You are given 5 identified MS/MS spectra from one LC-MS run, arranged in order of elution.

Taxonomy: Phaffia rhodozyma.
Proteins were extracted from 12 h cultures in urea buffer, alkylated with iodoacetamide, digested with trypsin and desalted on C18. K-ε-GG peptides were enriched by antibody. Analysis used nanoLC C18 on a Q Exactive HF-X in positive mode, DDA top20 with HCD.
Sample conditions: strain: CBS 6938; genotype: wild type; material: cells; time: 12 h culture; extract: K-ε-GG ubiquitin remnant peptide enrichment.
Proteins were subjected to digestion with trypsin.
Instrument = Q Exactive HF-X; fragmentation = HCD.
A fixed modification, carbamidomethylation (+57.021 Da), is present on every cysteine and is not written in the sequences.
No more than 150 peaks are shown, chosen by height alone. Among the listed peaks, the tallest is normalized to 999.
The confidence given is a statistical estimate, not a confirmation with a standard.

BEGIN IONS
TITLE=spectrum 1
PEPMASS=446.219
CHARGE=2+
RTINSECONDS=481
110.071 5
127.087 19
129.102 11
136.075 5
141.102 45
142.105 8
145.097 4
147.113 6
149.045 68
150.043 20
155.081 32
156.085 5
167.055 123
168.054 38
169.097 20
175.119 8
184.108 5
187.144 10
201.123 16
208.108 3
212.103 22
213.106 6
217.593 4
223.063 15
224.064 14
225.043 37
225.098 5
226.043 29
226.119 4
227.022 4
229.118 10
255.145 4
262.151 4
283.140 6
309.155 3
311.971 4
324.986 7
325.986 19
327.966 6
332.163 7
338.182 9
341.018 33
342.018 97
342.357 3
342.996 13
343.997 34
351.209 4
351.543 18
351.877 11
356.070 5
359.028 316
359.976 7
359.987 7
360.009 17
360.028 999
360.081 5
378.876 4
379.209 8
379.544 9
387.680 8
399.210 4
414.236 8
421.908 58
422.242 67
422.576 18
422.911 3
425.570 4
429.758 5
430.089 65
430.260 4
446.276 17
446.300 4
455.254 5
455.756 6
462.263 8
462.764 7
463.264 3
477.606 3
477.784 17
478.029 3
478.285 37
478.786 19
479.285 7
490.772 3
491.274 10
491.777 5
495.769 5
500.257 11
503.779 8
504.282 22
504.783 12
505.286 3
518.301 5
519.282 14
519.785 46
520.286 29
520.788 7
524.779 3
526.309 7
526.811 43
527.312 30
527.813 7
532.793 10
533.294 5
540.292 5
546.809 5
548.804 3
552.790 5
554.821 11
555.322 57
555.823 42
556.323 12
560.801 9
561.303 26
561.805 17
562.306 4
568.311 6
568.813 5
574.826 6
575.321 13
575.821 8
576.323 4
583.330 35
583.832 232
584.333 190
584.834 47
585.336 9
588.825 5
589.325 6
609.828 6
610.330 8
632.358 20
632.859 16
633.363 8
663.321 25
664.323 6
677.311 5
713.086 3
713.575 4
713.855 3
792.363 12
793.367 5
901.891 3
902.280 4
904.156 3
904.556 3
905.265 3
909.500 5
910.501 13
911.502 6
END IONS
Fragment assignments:
110.071,imm(H)
136.075,imm(Y)
175.119,y1
201.123,a2
229.118,b2
262.151,y2
332.163,y5^2
387.680,y6-18^2
399.210,y3
500.257,y4
663.321,y5
664.323,y5 13C
792.363,y6
793.367,y6 13C
Ranking: {"VEYTHSR": "90%"}

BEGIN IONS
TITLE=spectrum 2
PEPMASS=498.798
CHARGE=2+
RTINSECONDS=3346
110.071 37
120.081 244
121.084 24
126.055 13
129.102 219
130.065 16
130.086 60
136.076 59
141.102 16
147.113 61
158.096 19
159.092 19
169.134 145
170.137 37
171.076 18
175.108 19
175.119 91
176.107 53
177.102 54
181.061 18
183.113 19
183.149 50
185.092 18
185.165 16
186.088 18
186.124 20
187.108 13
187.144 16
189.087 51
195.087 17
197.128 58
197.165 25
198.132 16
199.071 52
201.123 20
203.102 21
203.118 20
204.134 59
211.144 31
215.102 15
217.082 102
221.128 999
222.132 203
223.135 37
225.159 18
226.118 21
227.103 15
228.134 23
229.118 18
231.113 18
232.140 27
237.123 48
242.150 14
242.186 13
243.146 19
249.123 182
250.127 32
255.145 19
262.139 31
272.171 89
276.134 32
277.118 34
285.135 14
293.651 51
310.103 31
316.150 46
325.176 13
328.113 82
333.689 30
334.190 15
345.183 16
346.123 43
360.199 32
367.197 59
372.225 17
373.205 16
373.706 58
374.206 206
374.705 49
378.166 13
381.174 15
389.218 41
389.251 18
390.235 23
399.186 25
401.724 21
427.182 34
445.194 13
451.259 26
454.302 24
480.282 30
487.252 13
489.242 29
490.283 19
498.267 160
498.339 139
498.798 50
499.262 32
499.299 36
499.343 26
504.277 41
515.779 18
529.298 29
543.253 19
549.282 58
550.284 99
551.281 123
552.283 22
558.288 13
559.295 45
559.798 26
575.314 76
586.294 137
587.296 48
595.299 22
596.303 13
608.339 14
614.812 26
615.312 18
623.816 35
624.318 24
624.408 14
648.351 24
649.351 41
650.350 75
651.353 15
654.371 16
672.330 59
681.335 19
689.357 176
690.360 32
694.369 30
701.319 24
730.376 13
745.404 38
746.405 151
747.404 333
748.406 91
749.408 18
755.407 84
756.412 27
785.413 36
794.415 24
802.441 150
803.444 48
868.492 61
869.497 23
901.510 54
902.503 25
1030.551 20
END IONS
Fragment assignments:
120.081,imm(F)
121.084,imm(F) 13C
129.102,y1-18
130.086,y1-17
136.076,imm(Y)
147.113,y1
186.124,y2-18
187.108,y2-17
204.134,y2
225.159,b2-17
242.186,b2
367.197,y3
372.225,b3-17
389.251,b3
480.282,y4
490.283,prec-17^2
498.798,prec^2
499.299,prec^2 13C
608.339,y5
755.407,y6
756.412,y6 13C
868.492,y7
869.497,y7 13C
Ranking: {"KLFQLYGK": "90%"}

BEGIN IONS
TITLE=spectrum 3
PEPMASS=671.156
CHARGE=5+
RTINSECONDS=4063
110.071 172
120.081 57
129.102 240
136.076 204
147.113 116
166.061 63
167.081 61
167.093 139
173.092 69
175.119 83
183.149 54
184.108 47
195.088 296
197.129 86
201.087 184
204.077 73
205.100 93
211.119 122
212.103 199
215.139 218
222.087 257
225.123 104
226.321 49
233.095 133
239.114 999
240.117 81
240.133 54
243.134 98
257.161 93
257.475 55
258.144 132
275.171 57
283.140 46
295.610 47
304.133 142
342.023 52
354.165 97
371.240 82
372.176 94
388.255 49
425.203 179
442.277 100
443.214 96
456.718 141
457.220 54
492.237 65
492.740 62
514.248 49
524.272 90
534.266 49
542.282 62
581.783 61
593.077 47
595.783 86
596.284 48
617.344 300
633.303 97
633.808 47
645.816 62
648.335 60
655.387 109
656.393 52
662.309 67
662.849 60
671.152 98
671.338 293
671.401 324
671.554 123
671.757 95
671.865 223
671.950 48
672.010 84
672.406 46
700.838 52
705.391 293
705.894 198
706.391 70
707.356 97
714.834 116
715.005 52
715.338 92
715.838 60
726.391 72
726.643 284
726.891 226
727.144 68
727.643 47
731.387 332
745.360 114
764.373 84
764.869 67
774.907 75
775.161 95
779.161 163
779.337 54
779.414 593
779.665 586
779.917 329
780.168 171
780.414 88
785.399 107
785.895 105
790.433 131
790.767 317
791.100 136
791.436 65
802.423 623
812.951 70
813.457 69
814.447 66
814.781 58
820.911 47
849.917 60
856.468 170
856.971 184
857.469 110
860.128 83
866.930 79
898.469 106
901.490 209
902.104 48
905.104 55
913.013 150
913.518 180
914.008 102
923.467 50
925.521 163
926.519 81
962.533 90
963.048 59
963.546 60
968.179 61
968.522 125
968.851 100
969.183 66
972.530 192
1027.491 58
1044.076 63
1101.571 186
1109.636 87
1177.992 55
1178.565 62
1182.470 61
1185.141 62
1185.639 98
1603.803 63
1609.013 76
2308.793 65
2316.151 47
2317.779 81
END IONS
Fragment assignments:
110.071,imm(H)
129.102,y1-18
136.076,imm(Y)
147.113,y1
211.119,a2
239.114,b2
240.117,b2 13C
257.161,y2-18
258.144,y2-17
275.171,y2
283.140,internal APN
388.255,y3
456.718,b8^2
457.220,b8^2 13C
492.237,b9^2
492.740,b9^2 13C
534.266,internal PLDHA
633.303,b12^2
633.808,b12^2 13C
648.335,b18^3
671.152,prec^5
705.391,y12^2
705.894,y12^2 13C
706.391,y12^2 13C2
714.834,b13^2
715.338,b13^2 13C
715.838,b13^2 13C2
764.373,b14^2
764.869,b14^2 13C
790.433,y21^3
790.767,y21^3 13C
791.100,y21^3 13C2
791.436,y21^3 13C3
812.951,y14^2
813.457,y14^2 13C
820.911,b15^2
856.468,y15^2
856.971,y15^2 13C
857.469,y15^2 13C2
913.013,y16^2
913.518,y16^2 13C
968.179,y26^3
968.522,y26^3 13C
968.851,y26^3 13C2
969.183,y26^3 13C3
1044.076,y18^2
1185.141,y21^2
1185.639,y21^2 13C
Ranking: {"THPNPLDHAPNAYVLSSKPDRPENITVIQK": "90%"}

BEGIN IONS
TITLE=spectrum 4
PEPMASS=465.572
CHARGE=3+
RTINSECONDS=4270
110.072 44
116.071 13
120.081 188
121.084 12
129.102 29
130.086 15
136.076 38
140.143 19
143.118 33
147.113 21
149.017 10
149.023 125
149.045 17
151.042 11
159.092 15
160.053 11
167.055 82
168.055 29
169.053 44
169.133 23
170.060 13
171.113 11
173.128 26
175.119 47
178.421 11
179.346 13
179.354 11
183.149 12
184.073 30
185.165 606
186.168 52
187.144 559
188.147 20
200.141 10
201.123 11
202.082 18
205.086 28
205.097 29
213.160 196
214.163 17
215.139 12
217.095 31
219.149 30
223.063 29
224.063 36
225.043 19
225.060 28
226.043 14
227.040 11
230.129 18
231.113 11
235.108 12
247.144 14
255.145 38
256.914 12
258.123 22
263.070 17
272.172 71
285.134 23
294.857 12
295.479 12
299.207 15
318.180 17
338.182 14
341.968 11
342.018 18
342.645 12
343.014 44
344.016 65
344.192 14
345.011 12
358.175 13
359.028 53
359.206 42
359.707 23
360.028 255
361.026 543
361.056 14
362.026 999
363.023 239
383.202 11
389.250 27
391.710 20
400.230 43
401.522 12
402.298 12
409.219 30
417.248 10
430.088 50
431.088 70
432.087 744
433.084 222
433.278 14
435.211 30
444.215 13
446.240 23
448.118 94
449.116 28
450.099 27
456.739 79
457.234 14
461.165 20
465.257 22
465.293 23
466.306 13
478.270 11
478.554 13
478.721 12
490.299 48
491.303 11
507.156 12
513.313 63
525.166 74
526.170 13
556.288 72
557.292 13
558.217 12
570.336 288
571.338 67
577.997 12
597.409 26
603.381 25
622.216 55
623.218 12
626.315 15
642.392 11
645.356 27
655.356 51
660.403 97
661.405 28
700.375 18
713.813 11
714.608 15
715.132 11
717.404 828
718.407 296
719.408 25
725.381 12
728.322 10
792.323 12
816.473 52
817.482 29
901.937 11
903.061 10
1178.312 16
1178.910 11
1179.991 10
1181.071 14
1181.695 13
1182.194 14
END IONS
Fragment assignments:
120.081,imm(F)
121.084,imm(F) 13C
129.102,y1-18
130.086,y1-17
147.113,y1
263.070,b2
389.250,y2
461.165,b4-64
490.299,y3
491.303,y3 13C
507.156,b4-18
525.166,b4
526.170,b4 13C
558.217,b5-64
603.381,y4
622.216,b5
623.218,b5 13C
642.392,y5-18
660.403,y5
661.405,y5 13C
728.322,b7-64
792.323,b7
Ranking: {"M[+15.9949]DFDPLGLTK[+114.0429]K": "90%"}

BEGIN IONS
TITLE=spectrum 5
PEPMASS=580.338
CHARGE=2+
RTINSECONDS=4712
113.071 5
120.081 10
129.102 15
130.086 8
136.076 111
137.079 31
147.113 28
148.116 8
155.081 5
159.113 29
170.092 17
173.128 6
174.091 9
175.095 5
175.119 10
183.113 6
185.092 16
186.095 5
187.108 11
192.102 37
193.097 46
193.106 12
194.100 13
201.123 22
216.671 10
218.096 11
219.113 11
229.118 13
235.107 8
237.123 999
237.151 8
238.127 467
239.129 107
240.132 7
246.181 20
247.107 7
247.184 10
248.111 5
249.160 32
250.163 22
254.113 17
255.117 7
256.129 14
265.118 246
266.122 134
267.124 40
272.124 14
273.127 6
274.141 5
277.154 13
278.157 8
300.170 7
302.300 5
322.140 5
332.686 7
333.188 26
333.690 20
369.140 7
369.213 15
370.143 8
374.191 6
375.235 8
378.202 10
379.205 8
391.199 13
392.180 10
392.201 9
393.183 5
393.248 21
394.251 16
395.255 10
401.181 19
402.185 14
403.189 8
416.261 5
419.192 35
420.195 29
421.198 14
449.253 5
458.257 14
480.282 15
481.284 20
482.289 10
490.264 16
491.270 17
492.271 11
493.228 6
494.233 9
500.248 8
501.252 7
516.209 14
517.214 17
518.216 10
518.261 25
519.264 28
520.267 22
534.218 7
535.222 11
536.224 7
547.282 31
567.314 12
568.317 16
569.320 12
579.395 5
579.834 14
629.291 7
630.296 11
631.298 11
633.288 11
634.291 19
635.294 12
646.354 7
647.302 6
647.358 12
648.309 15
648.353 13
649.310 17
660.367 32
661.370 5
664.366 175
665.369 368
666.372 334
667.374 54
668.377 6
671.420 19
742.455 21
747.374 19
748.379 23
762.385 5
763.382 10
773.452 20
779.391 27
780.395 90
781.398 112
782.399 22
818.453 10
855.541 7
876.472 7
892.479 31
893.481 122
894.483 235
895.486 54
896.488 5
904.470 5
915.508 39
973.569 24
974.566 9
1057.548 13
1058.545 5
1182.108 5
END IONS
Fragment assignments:
159.113,a2
175.119,y1
187.108,b2
256.129,b3-18
274.141,b3
369.213,b4-18
375.235,y3
490.264,y4
547.282,y5
660.367,y6
661.370,y6 13C
773.452,y7
973.569,y9
974.566,y9 13C
Ranking: {"SVSLLLGDTVR": "90%"}
Another precursor seems to contribute: TYLDPSSFVK (2+, m/z 578.80): y1 147.113, y2 246.181, b2 265.118, b3 378.202, y3 393.248, y4 480.282, b4 493.228, y5 567.314, y6 664.366, y7 779.391, y8 892.479